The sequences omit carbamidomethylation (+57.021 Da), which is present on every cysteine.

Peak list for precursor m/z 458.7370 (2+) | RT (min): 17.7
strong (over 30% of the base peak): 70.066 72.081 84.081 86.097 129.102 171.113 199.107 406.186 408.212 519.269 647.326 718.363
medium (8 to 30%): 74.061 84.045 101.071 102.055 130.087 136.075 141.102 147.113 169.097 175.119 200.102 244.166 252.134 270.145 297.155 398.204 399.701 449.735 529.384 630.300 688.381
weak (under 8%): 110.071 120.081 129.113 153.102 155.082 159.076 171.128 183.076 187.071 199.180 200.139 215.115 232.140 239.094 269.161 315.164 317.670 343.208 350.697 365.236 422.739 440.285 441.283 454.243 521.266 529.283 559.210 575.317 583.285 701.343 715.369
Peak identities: 70.066 immonium P; 74.061 a1; 84.045 immonium Q-NH3; 86.097 immonium L/I; 101.071 immonium Q; 129.113 immonium R; 141.102 internal-PA-CO; 169.097 internal-PA; 171.113 a2; 175.119 y1; 199.107 b2; 200.102 internal-AQ; 252.134 b3-H2O; 270.145 b3; 297.155 internal-PAQ; 398.204 b4; 399.701 y7-NH3(2+); 406.186 y3; 408.212 y7(2+); 449.735 precursor-H2O(2+); 519.269 y4; 630.300 y5-NH3; 647.326 y5; 701.343 y6-NH3; 718.363 y6
Assignment: TPAQIACR [0.99]
Elemental formula: C37H65N13O12S
Precursor mass error: -0.2 ppm
Share of listed intensity explained: 66%
Bond coverage: 6 of 7
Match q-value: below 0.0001
Order not shown by the fragments: A6-C7

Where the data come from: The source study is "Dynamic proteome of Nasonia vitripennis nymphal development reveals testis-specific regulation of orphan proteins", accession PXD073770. The biological material was derived from Nasonia vitripennis. Proteins were subjected to digestion with trypsin. Instrument: Q Exactive HF.